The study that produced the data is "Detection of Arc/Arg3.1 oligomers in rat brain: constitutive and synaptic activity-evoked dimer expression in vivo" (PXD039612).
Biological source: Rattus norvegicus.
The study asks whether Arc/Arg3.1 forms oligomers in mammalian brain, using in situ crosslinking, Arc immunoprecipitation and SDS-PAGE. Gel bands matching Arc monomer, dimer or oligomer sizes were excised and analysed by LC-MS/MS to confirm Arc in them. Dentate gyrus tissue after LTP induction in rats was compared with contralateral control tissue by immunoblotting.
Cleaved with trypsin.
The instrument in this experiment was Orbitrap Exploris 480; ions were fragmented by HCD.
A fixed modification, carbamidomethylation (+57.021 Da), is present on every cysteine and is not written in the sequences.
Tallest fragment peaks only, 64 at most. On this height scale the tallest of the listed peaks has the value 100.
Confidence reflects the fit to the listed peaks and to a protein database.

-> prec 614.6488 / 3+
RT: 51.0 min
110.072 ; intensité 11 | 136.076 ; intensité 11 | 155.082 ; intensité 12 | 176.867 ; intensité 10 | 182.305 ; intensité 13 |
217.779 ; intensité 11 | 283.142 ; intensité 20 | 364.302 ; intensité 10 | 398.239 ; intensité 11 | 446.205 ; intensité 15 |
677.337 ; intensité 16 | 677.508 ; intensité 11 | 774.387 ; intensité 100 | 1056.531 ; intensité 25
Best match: VQLGPYQPGQPAACTVR 90%
Modified residues: only the fixed ones
Chemical formula: C80H128N24O24S
Explained intensity: 76%
Species: Rattus norvegicus
Identified fragments: {"y6": 677.337, "y7": 774.387, "y10": 1056.531, "b4": 398.239, "int. GP": 155.082, "int. QPG": 283.142, "int. GPYQ": 446.205, "immonium Y": 136.076}